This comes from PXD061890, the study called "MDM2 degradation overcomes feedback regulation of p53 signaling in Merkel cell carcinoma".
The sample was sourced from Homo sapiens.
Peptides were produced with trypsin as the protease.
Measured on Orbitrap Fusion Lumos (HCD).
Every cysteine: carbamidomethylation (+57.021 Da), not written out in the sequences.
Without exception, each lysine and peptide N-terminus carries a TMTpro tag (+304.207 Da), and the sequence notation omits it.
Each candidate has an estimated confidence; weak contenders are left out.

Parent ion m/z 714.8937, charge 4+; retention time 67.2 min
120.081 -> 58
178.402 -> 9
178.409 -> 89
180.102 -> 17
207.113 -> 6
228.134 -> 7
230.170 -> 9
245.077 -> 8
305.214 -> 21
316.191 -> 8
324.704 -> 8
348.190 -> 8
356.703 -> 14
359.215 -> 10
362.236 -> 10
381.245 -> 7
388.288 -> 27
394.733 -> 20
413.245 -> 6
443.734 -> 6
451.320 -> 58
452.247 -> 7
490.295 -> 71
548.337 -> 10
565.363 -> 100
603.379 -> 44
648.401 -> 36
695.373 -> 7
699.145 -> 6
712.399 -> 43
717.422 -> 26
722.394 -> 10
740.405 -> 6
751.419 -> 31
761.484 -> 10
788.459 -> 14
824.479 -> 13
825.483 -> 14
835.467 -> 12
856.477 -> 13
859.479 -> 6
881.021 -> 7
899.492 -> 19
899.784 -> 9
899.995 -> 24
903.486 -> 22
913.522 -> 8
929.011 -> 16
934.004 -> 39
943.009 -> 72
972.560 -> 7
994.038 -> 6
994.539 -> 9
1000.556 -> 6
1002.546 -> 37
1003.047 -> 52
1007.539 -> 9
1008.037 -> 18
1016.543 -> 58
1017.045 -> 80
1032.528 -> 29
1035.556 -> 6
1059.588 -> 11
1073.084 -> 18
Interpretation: GQLNADEISLRPAQSFLM[Oxidation]NK [very strong]
Modified residues: oxidation on M18
Chemical formula: C112[13C]14H208N30[15N]4O38S
Mass error: -0.1 ppm
Matched intensity: 73%
Protein: Eukaryotic translation initiation factor 4 gamma 2 (EIF4G2, P78344)
Location: 465-484
Protein's organism: Homo sapiens
Measured neutral mass: 2855.546 Da
Peak assignments:
120.081,Imm-F
228.134,int LN
245.077,int DE
305.214,intact tag
324.704,y3-CH4SO++
348.190,y3-NH3++
356.703,y3++
362.236,b1
381.245,y4-CH4SO++
413.245,y4++
451.320,y1
490.295,b2
548.337,y2-NH3
565.363,y2
603.379,b3
648.401,y3-CH4SO
695.373,y3-NH3
712.399,y3
717.422,b4
751.419,b11++
761.484,y4-CH4SO
788.459,b5
824.479,y12-CH4SO++
825.483,y4
835.467,b13++
856.477,y12++
899.492,b14++
899.995,b14++ isotope
903.486,b6
934.004,b15-H2O++
943.009,b15++
972.560,y5
1007.539,b16-H2O++
1008.037,b16-NH3++
1016.543,b16++
1017.045,b16++ isotope
1032.528,b7
1059.588,y6
1073.084,b17++